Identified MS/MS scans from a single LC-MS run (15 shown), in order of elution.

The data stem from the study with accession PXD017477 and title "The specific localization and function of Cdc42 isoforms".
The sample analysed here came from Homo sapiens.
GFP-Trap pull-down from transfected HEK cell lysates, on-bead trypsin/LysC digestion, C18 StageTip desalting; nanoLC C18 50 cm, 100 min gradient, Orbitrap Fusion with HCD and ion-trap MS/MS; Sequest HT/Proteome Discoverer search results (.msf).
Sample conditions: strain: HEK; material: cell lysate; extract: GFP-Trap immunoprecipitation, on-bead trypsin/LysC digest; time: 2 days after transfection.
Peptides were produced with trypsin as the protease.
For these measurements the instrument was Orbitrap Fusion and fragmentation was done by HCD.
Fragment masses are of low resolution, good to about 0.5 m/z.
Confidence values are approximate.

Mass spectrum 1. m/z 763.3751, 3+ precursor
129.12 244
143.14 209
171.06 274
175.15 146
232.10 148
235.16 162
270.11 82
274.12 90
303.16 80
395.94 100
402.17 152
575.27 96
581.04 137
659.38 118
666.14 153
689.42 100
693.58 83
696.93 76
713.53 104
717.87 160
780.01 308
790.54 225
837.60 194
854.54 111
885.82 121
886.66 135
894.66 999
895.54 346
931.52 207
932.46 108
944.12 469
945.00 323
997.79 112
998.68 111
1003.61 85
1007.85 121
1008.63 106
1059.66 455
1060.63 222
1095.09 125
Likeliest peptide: VACQVNDNTNTAGSPGEVLSRR
Confidence: 0.90
Protein: Transformation/transcription domain-associated protein (TRRAP, Q9Y4A5) | Precursor neutral mass: 2287.103 Da
What each peak is:
894.66  y17²⁺
944.12  y18²⁺
1059.66  y20²⁺
780.01  y15²⁺
171.06  b2
143.14  a2
837.60  y16²⁺
402.17  b4
175.15  y1
581.04  b11²⁺
1095.09  y21²⁺
1007.85  y19²⁺
274.12  b3

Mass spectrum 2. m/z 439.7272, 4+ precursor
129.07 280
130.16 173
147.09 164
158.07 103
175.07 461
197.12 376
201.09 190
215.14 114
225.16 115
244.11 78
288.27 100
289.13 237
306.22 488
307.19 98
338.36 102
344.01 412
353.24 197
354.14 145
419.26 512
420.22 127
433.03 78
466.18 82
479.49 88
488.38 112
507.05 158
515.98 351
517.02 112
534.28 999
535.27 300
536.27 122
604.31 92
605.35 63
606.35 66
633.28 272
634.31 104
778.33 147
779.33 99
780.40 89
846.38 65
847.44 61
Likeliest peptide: QLELHKDQMVDIMR
Confidence: 0.90
Modified residues: none | Precursor error: -0.6 ppm | Cleavages seen: 6 of 13 | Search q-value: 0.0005 | Protein: Serine-protein kinase ATM (ATM, Q13315) | Precursor neutral mass: 1754.880 Da
What each peak is:
534.28  y4
419.26  y3
306.22  y2
175.07  y1
535.27  y4 M+1
633.28  y5
289.13  y2-NH3 or b7³⁺
353.24  b3-H2O
420.22  y3 M+1
225.16  b2-NH3
634.31  y5 M+1
158.07  y1-NH3
604.31  b5-NH3
466.18  b4-H2O
433.03  b7²⁺
846.38  b7-H2O

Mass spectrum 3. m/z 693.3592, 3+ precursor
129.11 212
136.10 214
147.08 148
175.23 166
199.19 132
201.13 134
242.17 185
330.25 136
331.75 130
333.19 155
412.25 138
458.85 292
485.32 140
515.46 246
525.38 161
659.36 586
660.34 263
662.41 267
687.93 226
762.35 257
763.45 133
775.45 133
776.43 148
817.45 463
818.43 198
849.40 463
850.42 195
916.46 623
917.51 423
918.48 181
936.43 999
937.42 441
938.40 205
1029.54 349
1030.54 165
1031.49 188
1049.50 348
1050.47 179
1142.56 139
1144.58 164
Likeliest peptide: ASGKESSGLVLLSSCPQTASR
Confidence: 0.90
Protein: Mitochondrial mRNA pseudouridine synthase RPUSD3 (RPUSD3, Q6P087) | Precursor neutral mass: 2077.056 Da
What each peak is:
936.43  y9
916.46  b10
659.36  y6
817.45  b9
849.40  y8
937.42  y9 M+1
917.51  b10 M+1
1029.54  b11
1049.50  y10
458.85  b10²⁺
660.34  y6 M+1
762.35  y7
515.46  b11²⁺
687.93  y13²⁺
818.43  b9 M+1
850.42  y8 M+1
1031.49  y10-H2O
1050.47  y10 M+1
175.23  y1
1030.54  b11 M+1
1144.58  y11-H2O
525.38  y10²⁺
333.19  y3
1142.56  b12
330.25  y6²⁺
763.45  y7 M+1

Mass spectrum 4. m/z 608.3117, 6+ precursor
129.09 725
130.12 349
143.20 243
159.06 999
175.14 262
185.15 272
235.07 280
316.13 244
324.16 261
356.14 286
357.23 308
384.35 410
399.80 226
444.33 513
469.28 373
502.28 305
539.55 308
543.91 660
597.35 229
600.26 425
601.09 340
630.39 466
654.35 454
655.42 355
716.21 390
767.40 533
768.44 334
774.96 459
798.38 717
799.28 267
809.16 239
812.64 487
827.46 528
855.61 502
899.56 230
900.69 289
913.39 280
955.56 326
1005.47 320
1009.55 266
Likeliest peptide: VAKPEELQWELGGHRDPSPSHWVEIHQEVVR
Confidence: 0.90
Modified residues: none | Precursor error: -0.5 ppm | Cleavages seen: 9 of 30 | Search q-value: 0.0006 | Protein: Rho guanine nucleotide exchange factor 40 (ARHGEF40, Q8TER5) | Precursor neutral mass: 3643.827 Da
What each peak is:
159.06  W immonium
767.40  y6 or b7
855.61  y22³⁺
812.64  y21³⁺
630.39  y5
774.96  y20³⁺
654.35  b6
384.35  b7²⁺ or y6²⁺
502.28  y4
900.69  y15²⁺
356.14  y3-NH3
1009.55  y8
175.14  y1
316.13  y5²⁺
143.20  a2

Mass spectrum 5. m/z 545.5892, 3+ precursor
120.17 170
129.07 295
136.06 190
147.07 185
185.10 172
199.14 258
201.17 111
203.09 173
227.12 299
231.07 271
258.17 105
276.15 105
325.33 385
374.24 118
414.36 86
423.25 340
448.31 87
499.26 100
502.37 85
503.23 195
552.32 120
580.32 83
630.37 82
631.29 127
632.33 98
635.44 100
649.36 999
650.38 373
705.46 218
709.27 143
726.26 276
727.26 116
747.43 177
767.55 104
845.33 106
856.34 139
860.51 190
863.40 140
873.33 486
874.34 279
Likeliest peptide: QVHCEEFIPEFEK
Confidence: 0.90
Protein: Tubulin--tyrosine ligase-like protein 12 (TTLL12, Q14166) | Precursor neutral mass: 1633.746 Da
What each peak is:
649.36  y5
873.33  b7
325.33  y5²⁺
650.38  y5 M+1
423.25  y3
129.07  y1-H2O
874.34  b7 M+1
726.26  b6
503.23  y12³⁺
147.07  y1
120.17  F immonium
709.27  b6-NH3
856.34  b7-NH3
631.29  y5-H2O
552.32  y4
727.26  b6 M+1
258.17  y2-H2O
276.15  y2

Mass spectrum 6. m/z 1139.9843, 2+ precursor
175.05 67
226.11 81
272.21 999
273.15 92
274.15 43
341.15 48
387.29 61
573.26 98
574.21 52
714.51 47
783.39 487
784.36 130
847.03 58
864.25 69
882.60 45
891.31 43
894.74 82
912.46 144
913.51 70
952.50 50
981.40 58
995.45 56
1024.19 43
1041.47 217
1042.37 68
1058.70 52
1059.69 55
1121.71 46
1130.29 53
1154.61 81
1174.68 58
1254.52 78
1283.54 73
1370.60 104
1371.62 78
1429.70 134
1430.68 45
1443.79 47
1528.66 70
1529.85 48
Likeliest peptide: GSVSDCSDGTSELEEPLGEDPR
Confidence: 0.90
Protein: ETS domain-containing transcription factor ERF (ERF, P50548) | Precursor neutral mass: 2277.954 Da
What each peak is:
272.21  y2
783.39  y7
1041.47  y9
912.46  y8
784.36  y7 M+1
1370.60  y12
573.26  y5
1154.61  y10
226.11  b3-H2O
1371.62  y12 M+1
1283.54  y11
1528.66  y14
913.51  y8 M+1
1042.37  y9 M+1
175.05  y1
387.29  y3
1529.85  y14 M+1
891.31  b10-H2O

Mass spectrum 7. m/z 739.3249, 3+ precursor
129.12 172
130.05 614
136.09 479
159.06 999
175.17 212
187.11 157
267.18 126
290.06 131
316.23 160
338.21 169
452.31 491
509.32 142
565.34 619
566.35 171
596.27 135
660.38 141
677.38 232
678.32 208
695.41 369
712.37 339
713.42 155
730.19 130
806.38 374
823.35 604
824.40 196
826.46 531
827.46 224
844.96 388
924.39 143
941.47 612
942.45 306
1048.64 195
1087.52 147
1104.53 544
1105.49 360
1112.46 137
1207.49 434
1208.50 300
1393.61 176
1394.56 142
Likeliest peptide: QNHESVQWCYDNFINYR
Confidence: 0.90
Protein: ATP-dependent RNA helicase DHX15 (DHX15, O43143) | Precursor neutral mass: 2214.953 Da
What each peak is:
159.06  W immonium
565.34  y4
941.47  y7
823.35  b7
1104.53  y8
826.46  y6
452.31  y3
136.09  Y immonium
1207.49  y9
806.38  b7-NH3
695.41  b6
1105.49  y8 M+1
712.37  y5
942.45  y7 M+1
1208.50  y9 M+1
677.38  b6-H2O
827.46  y6 M+1
175.17  y1
824.40  b7 M+1
1393.61  y10
566.35  y4 M+1
338.21  y2
713.42  y5 M+1
1087.52  y8-NH3
924.39  y7-NH3
509.32  b4
1394.56  y10 M+1
1112.46  b9
596.27  b5

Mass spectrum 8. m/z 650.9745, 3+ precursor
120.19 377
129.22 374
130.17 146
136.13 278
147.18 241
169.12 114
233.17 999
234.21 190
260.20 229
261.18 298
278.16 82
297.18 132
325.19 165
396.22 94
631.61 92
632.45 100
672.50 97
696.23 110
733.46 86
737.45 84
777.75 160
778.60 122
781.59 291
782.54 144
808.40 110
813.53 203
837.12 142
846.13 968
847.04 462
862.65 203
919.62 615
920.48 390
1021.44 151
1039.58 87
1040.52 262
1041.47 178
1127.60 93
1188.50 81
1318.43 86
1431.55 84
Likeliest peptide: LFECDRDQMYYNLLK
Confidence: 0.90
Protein: Leucine-rich PPR motif-containing protein, mitochondrial (LRPPRC, P42704) | Precursor neutral mass: 1949.902 Da
What each peak is:
233.17  a2
846.13  y13²⁺
919.62  y14²⁺
120.19  F immonium
129.22  y1-H2O
261.18  b2
781.59  y12²⁺
136.13  Y immonium
147.18  y1
260.20  y2
813.53  y6
632.45  y5-H2O
672.50  y10²⁺

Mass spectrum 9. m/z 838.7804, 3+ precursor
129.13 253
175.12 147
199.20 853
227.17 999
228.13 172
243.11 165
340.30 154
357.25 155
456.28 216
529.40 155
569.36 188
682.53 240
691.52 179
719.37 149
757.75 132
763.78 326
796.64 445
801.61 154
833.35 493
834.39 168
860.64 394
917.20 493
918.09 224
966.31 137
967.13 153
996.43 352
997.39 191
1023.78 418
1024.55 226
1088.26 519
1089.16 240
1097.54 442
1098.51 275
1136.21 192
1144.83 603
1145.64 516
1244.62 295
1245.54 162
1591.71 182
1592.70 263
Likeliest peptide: ILLENVLKPLHFTYNSCPEGAR
Confidence: 0.90
Protein: Ubiquitin-protein ligase E3C (UBE3C, Q15386) | Precursor neutral mass: 2513.319 Da
What each peak is:
227.17  b2
199.20  a2
1144.83  y20²⁺
1088.26  y19²⁺
833.35  y8
917.20  y16²⁺
796.64  y14²⁺
1097.54  y10
1023.78  y18²⁺
860.64  y15²⁺
996.43  y9
763.78  y20³⁺
1244.62  y11
1098.51  y10 M+1
682.53  b6 or y12-H2O²⁺
997.39  y9 M+1
1591.71  y14
691.52  y12²⁺
834.39  y8 M+1
1245.54  y11 M+1
529.40  y5
340.30  b3
719.37  y7
175.12  y1
966.31  y17²⁺

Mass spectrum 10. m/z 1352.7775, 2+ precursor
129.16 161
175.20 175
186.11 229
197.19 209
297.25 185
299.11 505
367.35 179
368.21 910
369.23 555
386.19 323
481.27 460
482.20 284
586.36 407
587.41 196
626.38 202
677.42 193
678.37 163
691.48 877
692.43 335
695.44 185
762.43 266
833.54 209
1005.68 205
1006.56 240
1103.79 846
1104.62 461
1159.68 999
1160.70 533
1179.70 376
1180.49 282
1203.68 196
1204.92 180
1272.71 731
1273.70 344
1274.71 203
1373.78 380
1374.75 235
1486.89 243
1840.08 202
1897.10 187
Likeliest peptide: NAISLPVIGGPQALTLPTAQAPPKPPR
Confidence: 0.99
Modified residues: none | Precursor error: -1.2 ppm | Cleavages seen: 14 of 26 | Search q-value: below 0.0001 | Protein: Cdc42 effector protein 2 (CDC42EP2, O14613) | Precursor neutral mass: 2703.540 Da
What each peak is:
1159.68  y11
368.21  b4-H2O
691.48  y6
1103.79  y22²⁺
1272.71  y12
1160.70  y11 M+1
299.11  b3
481.27  b5-H2O
1373.78  y13
1273.70  y12 M+1
692.43  y6 M+1
386.19  b4
762.43  y7
1486.89  y14
1374.75  y13 M+1
186.11  b2
1005.68  y20²⁺
1840.08  y18
1203.68  y24²⁺
677.42  b7-H2O
1897.10  y19
695.44  b7
175.20  y1

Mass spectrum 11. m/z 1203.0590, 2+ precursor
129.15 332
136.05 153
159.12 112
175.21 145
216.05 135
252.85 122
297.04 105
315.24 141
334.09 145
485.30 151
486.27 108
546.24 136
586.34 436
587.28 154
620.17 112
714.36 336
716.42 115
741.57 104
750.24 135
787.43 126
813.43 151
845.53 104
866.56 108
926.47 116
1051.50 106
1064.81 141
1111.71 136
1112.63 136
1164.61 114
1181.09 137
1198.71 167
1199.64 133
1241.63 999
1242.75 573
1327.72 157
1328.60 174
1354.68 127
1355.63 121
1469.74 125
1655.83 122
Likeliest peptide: WM[+15.9949]EACLGEDLPPTTELEEGLR
Confidence: 0.90
Protein: Ras GTPase-activating-like protein IQGAP1 (IQGAP1, P46940) | Precursor neutral mass: 2404.103 Da
What each peak is:
1241.63  y11
1242.75  y11 M+1
586.34  y5-NH3
587.28  y5-NH3 M+1
334.09  b2
175.21  y1
750.24  b6
1354.68  y12
1469.74  y13
1655.83  y15
1355.63  y12 M+1
716.42  y6
620.17  b5-NH3
1051.50  b9
845.53  y7

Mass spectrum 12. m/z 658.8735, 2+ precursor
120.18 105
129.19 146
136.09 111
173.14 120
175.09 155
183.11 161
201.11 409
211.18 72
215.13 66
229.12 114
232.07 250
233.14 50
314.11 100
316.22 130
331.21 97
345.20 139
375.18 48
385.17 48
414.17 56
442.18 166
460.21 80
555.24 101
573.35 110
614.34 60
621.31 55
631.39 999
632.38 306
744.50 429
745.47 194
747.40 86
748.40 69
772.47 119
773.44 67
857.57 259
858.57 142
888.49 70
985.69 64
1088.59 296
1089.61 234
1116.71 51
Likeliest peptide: EVCQLLPFLVR
Confidence: 0.90
Protein: Neurochondrin (NCDN, Q9UBB6) | Precursor neutral mass: 1315.732 Da
What each peak is:
631.39  y5
744.50  y6
201.11  a2
632.38  y5 M+1
1088.59  y9
857.57  y7
1089.61  y9 M+1
745.47  y6 M+1
442.18  b4-H2O
175.09  y1
858.57  y7 M+1
316.22  y5²⁺
229.12  b2
573.35  b5
120.18  F immonium
555.24  b5-H2O
314.11  b3-H2O
460.21  b4
211.18  b2-H2O
985.69  y8
614.34  y5-NH3

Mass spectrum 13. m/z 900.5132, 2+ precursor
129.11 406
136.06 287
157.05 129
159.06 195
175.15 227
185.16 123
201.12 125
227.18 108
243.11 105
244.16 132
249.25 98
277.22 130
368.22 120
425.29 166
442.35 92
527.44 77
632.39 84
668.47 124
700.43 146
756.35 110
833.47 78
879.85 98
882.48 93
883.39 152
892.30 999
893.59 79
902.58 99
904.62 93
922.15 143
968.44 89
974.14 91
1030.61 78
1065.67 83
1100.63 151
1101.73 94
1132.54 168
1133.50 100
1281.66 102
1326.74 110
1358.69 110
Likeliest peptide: RGIFPEGFVELLGPLR
Confidence: 0.90
Modified residues: none | Precursor error: +1.4 ppm | Cleavages seen: 5 of 15 | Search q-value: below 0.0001 | Protein: Dynamin-binding protein (DNMBP, Q6XZF7) | Precursor neutral mass: 1799.012 Da
What each peak is:
892.30  precursor-NH3²⁺
129.11  a1
175.15  y1
1132.54  b10
425.29  y4-NH3
1100.63  y10
700.43  b6
157.05  y1-H2O
668.47  y6
368.22  y3-NH3
1358.69  b12
1326.74  y12
1133.50  b10 M+1
1101.73  y10 M+1
442.35  y4

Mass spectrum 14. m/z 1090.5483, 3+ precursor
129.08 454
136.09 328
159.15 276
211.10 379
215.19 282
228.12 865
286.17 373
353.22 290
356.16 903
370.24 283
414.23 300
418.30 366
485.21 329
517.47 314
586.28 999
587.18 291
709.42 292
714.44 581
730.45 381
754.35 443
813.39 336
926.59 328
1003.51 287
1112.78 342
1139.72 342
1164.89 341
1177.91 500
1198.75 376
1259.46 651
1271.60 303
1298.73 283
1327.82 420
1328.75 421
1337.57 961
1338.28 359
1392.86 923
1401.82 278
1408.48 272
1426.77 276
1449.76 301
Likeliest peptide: VQQLQGVYSLQEQHFWTLCSDVYVGTLK
Confidence: 0.90
Protein: Zinc transporter 7 (SLC30A7, Q8NEW0) | Precursor neutral mass: 3268.623 Da
What each peak is:
1337.57  y23²⁺
356.16  b3
228.12  b2
1259.46  y21²⁺
1177.91  y20²⁺
129.08  y1-H2O
211.10  b2-NH3
418.30  y4
136.09  Y immonium
517.47  y5
1003.51  b9
1298.73  y12
1426.77  b24²⁺
159.15  W immonium

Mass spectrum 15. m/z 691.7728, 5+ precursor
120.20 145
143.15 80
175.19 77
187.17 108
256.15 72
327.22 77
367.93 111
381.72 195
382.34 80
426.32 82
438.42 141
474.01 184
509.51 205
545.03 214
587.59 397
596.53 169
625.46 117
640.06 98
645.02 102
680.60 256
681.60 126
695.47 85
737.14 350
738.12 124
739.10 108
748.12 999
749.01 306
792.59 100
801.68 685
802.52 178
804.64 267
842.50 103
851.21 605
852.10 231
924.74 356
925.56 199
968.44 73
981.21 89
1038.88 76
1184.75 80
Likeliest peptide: RAVGALGHLAAACSTDLFVELADHLLDRLPGPR
Confidence: 0.90
Protein: Cullin-associated NEDD8-dissociated protein 2 (CAND2, O75155) | Precursor neutral mass: 3453.828 Da
What each peak is:
748.12  b16²⁺
801.68  y14²⁺
851.21  y15²⁺
587.59  y10²⁺
924.74  y16²⁺
737.14  y13²⁺
804.64  b17²⁺
680.60  y12²⁺
545.03  b12²⁺
509.51  b11²⁺
381.72  b8²⁺
474.01  b10²⁺
596.53  b13²⁺
120.20  F immonium
438.42  b9²⁺
625.46  b7
645.02  y11²⁺
792.59  y7-H2O or y14-H2O²⁺
640.06  b14²⁺
981.21  y17²⁺
695.47  y6
426.32  y4
327.22  b3
175.19  y1
1038.88  y18²⁺